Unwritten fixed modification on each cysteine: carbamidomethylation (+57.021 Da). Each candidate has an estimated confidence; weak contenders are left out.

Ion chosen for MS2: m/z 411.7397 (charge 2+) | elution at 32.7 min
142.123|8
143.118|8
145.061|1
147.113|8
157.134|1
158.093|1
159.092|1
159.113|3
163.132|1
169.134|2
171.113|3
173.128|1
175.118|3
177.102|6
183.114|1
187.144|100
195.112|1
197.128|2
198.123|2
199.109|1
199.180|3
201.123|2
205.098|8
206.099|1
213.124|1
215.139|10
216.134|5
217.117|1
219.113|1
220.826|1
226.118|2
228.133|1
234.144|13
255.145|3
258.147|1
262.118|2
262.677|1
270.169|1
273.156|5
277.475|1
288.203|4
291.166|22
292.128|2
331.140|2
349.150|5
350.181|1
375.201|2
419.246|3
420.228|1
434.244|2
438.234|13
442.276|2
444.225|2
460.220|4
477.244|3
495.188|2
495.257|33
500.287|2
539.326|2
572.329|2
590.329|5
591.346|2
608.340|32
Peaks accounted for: 143.118 (internal IG-CO), 145.061 (internal GS), 147.113 (y1), 171.113 (internal IG), 177.102 (internal GF-CO), 187.144 (a2), 197.128 (b2-H2O), 205.098 (internal GF), 206.099 (internal GF M+1), 215.139 (b2), 216.134 (y2-H2O), 217.117 (y2-NH3), 234.144 (y2), 262.118 (internal GFG), 273.156 (y3-H2O), 291.166 (y3), 292.128 (internal FGS), 349.150 (internal GFGS), 375.201 (internal IGFG), 420.228 (y4-H2O), 438.234 (y4), 477.244 (y5-H2O), 495.257 (y5), 590.329 (y6-H2O), 608.340 (y6)
Top candidate: TIIGFGSK
Certainty: 99%
Mods: none; Formula: C38H63N9O11; Precursor mass error: +0.2 ppm; From protein: Transketolase (MMYC01_200365, A0A175WHS9); Protein's organism: Madurella mycetomatis; Measured neutral mass: 821.465 Da; Order taken from the database: T1-I2

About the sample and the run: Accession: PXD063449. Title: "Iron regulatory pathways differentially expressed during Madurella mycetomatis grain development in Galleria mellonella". The sample was taken from Madurella mycetomatis. Madurella mycetomatis grain formation was studied in a Galleria mellonella larval infection model by transcriptomics. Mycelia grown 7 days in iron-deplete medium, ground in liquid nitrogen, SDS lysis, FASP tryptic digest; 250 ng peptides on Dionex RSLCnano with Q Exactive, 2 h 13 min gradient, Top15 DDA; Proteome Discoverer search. Sample conditions: strain: MM55; material: mycelia; treatment: iron limitation; time: 7 days; medium: iron-deplete yeast nitrogen base with glucose and glutamine, pH 6.5; extract: SDS lysate, FASP tryptic digest. The proteins had been digested by trypsin. The spectra come from Q Exactive, and fragmentation was by HCD.